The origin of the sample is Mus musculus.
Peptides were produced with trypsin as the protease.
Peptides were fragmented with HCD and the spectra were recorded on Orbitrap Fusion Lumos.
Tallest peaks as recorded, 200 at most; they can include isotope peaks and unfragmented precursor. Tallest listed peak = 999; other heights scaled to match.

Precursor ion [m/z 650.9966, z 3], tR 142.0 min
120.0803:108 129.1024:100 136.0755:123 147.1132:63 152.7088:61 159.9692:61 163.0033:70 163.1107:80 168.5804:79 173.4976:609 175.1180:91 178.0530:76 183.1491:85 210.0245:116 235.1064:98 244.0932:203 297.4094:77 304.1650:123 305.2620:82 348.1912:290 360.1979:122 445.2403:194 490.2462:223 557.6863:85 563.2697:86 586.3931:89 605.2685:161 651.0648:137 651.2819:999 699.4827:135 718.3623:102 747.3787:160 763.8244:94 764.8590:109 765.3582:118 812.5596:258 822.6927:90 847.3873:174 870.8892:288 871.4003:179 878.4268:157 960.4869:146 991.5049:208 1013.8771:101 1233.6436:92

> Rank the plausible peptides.
YRAENIMLLELDMPSR (prob. 0.99)

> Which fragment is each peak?
490.25 is y4 | 991.50 is b8 | 847.39 is y7 | 605.27 is y5 | 747.38 is b6 | 878.43 is b7 | 960.49 is y8 | 136.08 is immonium Y | 718.36 is y6 | 1233.64 is b10 | 175.12 is y1